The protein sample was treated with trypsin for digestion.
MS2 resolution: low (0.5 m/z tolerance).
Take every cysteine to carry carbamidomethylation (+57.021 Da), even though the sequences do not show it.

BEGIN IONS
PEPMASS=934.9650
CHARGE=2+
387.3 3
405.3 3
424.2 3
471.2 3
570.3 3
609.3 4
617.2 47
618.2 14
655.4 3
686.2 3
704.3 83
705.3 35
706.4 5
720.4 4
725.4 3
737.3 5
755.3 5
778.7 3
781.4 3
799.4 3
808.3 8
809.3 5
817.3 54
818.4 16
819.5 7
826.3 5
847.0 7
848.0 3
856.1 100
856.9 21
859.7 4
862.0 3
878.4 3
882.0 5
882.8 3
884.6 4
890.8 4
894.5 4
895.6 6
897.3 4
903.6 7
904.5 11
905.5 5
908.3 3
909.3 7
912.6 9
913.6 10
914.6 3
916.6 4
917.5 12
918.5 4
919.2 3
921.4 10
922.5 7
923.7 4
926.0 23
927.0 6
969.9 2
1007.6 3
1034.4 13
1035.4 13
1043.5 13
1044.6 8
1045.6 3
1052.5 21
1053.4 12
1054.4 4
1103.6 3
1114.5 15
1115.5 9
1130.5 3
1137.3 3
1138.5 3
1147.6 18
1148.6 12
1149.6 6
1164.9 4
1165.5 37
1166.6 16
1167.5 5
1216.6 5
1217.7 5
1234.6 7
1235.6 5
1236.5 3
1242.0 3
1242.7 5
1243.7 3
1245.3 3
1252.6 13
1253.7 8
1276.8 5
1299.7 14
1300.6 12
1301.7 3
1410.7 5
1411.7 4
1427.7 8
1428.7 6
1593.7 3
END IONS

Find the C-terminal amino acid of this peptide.
K (lysine).

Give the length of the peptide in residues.
18 residues.

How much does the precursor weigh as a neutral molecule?
A neutral mass of 1867.915 Da follows from (m/z − 1.00728) × 2.

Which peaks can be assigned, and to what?
570.3 (b6) | 609.3 (b7-H2O) | 617.2 (y5) | 618.2 (y5 M+1) | 686.2 (y6-H2O) | 704.3 (y6) | 705.3 (y6 M+1) | 737.3 (b8-H2O) | 755.3 (b8) | 799.4 (y7-H2O) | 808.3 (b9-H2O) | 817.3 (y7) | 818.4 (y7 M+1) | 826.3 (b9) | 856.1 (y16(2+)) | 921.4 (b10-H2O) | 926.0 (p-H2O(2+)) | 1034.4 (b11-H2O) | 1043.5 (y9) | 1044.6 (y9 M+1) | 1052.5 (b11) | 1053.4 (b11 M+1) | 1114.5 (y10) | 1115.5 (y10 M+1) | 1147.6 (b12-H2O) | 1148.6 (b12-H2O M+1) | 1165.5 (b12) | 1166.6 (b12 M+1) | 1234.6 (b13-H2O) | 1242.7 (y11) | 1243.7 (y11 M+1) | 1252.6 (b13) | 1253.7 (b13 M+1) | 1299.7 (y12) | 1300.6 (y12 M+1) | 1410.7 (y13-NH3) | 1411.7 (y13-NH3 M+1) | 1427.7 (y13) | 1428.7 (y13 M+1) | 1593.7 (b16)

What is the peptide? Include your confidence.
TGPGEQGQALILSPDEEK (firm, 99%)

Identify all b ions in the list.
b6, b8, b9, b11, b12, b13 and b16.